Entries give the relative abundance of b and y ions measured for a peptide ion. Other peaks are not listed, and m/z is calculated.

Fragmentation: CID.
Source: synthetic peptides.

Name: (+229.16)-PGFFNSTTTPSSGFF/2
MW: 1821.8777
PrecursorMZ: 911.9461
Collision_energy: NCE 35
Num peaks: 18
370.1761 10 y3+
457.2082 20 y4+
531.3129 20 b3+
641.2930 759 y6+
678.3813 50 b4+
742.3406 190 y7+
792.4242 60 b5+
843.3883 50 y8+
879.4562 160 b6+
944.4360 30 y9+
980.5039 90 b7+
1031.4680 20 y10+
1081.5516 250 b8+
1145.5110 20 y11+
1182.5992 999 b9+
1366.6841 30 b11+
1453.7161 30 b12+
1510.7375 30 b13+

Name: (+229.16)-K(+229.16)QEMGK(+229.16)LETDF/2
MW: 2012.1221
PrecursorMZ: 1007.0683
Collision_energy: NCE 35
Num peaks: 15
587.4281 70 b1+
695.4282 160 b6++
715.4867 30 b2+
751.9702 110 b7++
816.4915 410 b8++
844.5293 120 b3+
867.0154 120 b9++
924.5288 999 b10++
975.5698 90 b4+
981.5454 20 y6+
1032.5912 20 b5+
1038.5669 40 y7+
1169.6074 60 y8+
1298.6500 20 y9+
1426.7085 30 y10+

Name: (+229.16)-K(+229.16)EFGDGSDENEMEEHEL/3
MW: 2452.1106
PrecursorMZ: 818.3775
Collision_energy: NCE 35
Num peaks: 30
358.7390 29 b2++
398.2034 59 y3+
432.2732 15 b3++
460.7839 15 b4++
518.2974 485 b5++
527.2460 29 y4+
546.8081 15 b6++
587.4281 44 b1+
590.3242 29 b7++
637.7457 29 y10++
647.8376 308 b8++
656.2886 29 y5+
709.7725 44 y12++
712.3589 73 b9++
716.4707 73 b2+
767.2859 29 y13++
769.3804 264 b10++
787.3291 250 y6+
795.7966 29 y14++
833.9017 411 b11++
899.4219 235 b12++
916.3717 15 y7+
963.9432 529 b13++
1028.4645 999 b14++
1030.4146 44 y8+
1035.5875 73 b5+
1096.9940 44 b15++
1159.4572 59 y9+
1294.6680 15 b8+
1418.5376 73 y12+

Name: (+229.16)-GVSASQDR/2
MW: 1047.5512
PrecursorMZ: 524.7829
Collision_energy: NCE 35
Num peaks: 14
175.1190 290 y1+
287.1917 100 b1+
290.1459 30 y2+
386.2601 140 b2+
418.2045 10 y3+
473.2921 160 b3+
505.2365 110 y4+
544.3292 240 b4+
576.2736 60 y5+
631.3613 200 b5+
663.3057 210 y6+
759.4199 160 b6+
762.3741 70 y7+
874.4468 999 b7+

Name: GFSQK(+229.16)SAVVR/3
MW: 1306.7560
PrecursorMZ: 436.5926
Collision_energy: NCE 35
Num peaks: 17
175.1190 122 y1+
205.0972 122 b2+
222.6501 22 y4++
266.1661 11 y5++
274.1874 178 y2+
292.1292 55 b3+
373.2558 733 y3+
389.2265 999 b5++
420.1878 810 b4+
444.2929 621 y4+
468.2610 921 b7++
508.8243 422 y7++
517.7952 166 b8++
531.3250 955 y5+
552.3403 810 y8++
567.3295 166 b9++
625.8746 22 y9++

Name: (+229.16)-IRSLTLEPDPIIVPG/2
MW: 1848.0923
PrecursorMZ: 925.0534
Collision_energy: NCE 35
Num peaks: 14
521.8265 39 b7++
595.3813 39 y6+
627.8664 350 b9++
676.3928 52 b10++
732.9348 324 b11++
789.4769 999 b12++
839.0110 661 b13++
887.5374 39 b14++
913.6032 13 b6+
1042.6458 104 b7+
1254.7255 182 b9+
1464.8623 26 b11+
1577.9464 26 b12+
1677.0148 52 b13+